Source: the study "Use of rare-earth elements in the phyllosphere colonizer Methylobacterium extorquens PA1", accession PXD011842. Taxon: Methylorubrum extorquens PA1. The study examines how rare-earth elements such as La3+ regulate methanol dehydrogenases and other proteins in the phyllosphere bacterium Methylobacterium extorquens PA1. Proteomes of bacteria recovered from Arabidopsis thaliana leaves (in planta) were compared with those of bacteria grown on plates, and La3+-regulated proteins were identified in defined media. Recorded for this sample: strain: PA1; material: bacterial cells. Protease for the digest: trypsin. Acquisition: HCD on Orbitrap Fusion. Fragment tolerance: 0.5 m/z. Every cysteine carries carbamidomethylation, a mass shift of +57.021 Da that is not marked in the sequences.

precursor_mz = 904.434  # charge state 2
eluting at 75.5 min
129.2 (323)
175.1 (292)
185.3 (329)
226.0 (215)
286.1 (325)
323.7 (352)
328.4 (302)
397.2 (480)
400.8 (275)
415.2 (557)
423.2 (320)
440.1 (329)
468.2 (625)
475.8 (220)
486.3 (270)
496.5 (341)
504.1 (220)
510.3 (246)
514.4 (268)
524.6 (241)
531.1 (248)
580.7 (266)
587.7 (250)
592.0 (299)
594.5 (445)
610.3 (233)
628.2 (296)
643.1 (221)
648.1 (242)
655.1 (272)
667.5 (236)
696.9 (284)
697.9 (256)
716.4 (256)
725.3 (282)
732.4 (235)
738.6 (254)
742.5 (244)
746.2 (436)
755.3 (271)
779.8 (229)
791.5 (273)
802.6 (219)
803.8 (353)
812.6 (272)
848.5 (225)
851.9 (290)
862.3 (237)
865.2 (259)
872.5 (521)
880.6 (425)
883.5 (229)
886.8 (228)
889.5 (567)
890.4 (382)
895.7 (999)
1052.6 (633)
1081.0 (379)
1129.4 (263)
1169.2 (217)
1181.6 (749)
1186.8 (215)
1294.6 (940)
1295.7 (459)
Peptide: EGLDVLEYFNSTHGAR [99%]
Molecular formula: C79H118N22O27 | Explained intensity: 39% | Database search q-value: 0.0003 | From protein: DNA-directed RNA polymerase subunit beta' (rpoC, A9W8N9) | Species: Methylorubrum extorquens | Precursor neutral mass: 1806.853 Da
Explained peaks: y1 +R = 175.1; y4 +HGA = 440.1; y7 +NST = 742.5; y8 +F = 889.5; y9 +Y = 1052.6; y10 +E = 1181.6; y11 +L = 1294.6; y11 2+ = 648.1; b4 = 415.2; b5 +V = 514.4; y4-NH3 = 423.2; y7-NH3 = 725.3; y14-H2O 2+ = 802.6; b4-H2O = 397.2; a5 = 486.3; y6-H2O or b6-NH3 = 610.3; parent-H2O 2+ = 895.7; y8 isotope = 890.4; y11 isotope = 1295.7